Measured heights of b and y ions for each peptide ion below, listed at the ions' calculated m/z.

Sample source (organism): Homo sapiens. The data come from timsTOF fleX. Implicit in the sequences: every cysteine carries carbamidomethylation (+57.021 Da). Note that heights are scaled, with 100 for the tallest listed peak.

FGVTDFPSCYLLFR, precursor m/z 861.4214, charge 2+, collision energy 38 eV
(304.166,57%) [b3] (322.187,69%) [y2] (405.213,61%) [b4] (435.271,43%) [y3] (520.240,47%) [b5] (548.355,27%) [y4]
(667.309,90%) [b6] (711.419,39%) [y5] (764.361,27%) [b7] (851.393,73%) [b8] (871.449,20%) [y6] (958.482,51%) [y7]
(1011.424,19%) [b9] (1055.534,100%) [y8] (1174.487,27%) [b10] (1202.603,57%) [y9] (1287.571,33%) [b11] (1317.630,29%) [y10]
(1400.656,15%) [b12] (1418.677,15%) [y11]

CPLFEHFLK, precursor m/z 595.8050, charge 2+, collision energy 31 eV
(260.197,57%) [y2] (371.175,89%) [b3] (407.265,41%) [y3] (518.243,65%) [b4] (544.324,43%) [y4] (647.286,38%) [b5]
(673.367,37%) [y5] (784.345,30%) [b6] (820.435,100%) [y6] (931.413,24%) [b7] (933.519,46%) [y7] (1044.497,43%) [b8]

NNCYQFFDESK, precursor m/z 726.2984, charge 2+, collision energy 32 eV
(229.093,18%) [b2] (234.145,75%) [y2] (363.187,99%) [y3] (389.124,66%) [b3] (478.214,68%) [y4] (552.187,52%) [b4]
(625.283,57%) [y5] (680.246,53%) [b5] (772.351,74%) [y6] (827.314,61%) [b6] (900.410,100%) [y7] (974.383,15%) [b7]
(1063.473,39%) [y8] (1089.409,8%) [b8] (1223.504,46%) [y9]